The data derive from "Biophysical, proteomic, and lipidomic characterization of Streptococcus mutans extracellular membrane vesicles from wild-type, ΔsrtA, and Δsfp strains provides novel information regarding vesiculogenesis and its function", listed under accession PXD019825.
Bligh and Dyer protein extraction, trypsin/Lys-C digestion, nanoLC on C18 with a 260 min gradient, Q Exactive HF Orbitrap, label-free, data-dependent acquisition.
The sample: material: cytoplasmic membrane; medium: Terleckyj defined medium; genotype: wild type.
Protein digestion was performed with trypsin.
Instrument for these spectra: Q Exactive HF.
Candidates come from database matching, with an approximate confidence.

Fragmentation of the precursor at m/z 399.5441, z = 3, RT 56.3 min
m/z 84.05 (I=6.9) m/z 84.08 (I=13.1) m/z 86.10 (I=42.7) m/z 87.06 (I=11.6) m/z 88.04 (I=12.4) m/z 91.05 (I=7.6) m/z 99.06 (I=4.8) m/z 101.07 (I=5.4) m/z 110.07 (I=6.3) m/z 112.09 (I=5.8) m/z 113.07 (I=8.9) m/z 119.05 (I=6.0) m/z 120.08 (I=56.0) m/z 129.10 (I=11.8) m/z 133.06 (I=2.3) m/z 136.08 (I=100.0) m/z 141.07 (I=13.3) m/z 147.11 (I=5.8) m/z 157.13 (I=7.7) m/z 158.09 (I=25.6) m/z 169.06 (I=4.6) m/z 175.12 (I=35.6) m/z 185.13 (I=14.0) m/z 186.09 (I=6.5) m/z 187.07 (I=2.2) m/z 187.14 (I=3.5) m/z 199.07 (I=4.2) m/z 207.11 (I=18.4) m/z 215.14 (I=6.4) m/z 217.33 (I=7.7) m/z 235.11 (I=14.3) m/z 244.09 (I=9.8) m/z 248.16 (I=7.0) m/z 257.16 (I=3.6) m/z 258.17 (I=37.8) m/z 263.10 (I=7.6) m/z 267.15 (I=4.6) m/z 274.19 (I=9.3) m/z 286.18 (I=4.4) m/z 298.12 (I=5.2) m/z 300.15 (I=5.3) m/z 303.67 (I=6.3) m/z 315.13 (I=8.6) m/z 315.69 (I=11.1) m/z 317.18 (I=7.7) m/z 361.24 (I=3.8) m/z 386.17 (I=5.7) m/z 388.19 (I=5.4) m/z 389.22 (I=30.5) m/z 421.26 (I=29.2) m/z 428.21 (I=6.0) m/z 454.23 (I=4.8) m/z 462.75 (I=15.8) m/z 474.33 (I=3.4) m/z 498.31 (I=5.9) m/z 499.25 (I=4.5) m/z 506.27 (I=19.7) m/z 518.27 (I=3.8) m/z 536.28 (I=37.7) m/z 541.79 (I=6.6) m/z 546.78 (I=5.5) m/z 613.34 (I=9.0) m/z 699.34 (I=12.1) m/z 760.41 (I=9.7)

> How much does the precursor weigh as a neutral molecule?
(m/z − 1.00728) × 3 = 1195.610 Da.

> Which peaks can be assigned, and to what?
175.12: y1 +R
258.17: y4^2 +ALR
315.69: y5^2 +D
389.22: y6^2 +F
462.75: y7^2 +F
506.27: y8^2 +S
541.79: y9^2 +A
186.09: b2 +NA
498.31: y4-NH3
613.34: y5-NH3
760.41: y6-NH3
169.06: b2-NH3
87.06: a1
158.09: a2
187.07: int DA
207.11: int SF-CO
235.11: int SF
263.10: int FD
86.10: Imm-L/I
88.04: Imm-D
112.09: Imm-R-NH3
120.08: Imm-F

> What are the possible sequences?
NASFFDALRR (very high, 99%)
Another precursor seems to contribute: LADQAYDFVR, charge 3, m/z 399.87; its peaks: b2 185.13, y2 274.19, b3 300.15, y3 421.26, b4 428.21, b5 499.25, y4 536.28, y5 699.34